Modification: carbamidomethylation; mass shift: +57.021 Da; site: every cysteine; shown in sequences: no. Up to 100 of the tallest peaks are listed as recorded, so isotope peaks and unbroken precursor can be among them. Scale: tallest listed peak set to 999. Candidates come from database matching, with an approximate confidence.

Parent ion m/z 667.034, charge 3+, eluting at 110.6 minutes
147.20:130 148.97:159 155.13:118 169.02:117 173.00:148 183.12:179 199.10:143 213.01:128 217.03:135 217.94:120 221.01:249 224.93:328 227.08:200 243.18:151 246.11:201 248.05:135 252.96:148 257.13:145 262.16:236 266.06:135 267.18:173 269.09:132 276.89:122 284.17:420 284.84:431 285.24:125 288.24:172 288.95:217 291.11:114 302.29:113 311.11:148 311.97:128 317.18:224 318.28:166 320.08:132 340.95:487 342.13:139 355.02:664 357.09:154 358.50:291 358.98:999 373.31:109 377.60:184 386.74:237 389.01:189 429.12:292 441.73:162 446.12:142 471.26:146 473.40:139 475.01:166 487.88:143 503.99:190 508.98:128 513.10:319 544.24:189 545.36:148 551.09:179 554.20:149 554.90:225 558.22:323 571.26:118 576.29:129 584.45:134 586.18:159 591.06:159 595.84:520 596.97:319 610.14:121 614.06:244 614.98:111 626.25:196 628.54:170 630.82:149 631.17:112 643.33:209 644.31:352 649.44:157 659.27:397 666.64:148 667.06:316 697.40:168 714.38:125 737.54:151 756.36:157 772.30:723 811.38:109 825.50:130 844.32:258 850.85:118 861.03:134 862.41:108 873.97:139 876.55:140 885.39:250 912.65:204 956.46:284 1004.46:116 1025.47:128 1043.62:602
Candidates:
  [Acetyl]-SGSKLEQAISALIDLFHK | almost certain
Monoisotopic mass: 1998.0786 Da; Intensity explained: 21%; Cleavages seen: 7 of 17; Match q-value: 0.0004; Precursor neutral mass: 1998.080 Da; Order not fixed by the main ion series: S1-E6, Q7-I9, S10-A11, L15-F16
Peak labels: b7 or y6 = 772.30, y9 = 1043.62, y2 = 284.17, y5 = 659.27, b6 = 644.31, b11^2+ = 558.22, y8 or b9 = 956.46, y7 = 885.39, b7^2+ or y6^2+ = 386.74, b6-H2O = 626.25, y4 = 544.24, y2-H2O = 266.06, y1 = 147.20, b10-H2O or y9-H2O = 1025.47, b2-H2O = 169.02

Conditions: Digested with trypsin. Fragmentation mode: HCD. Fragment masses are of low resolution, good to about 0.5 m/z.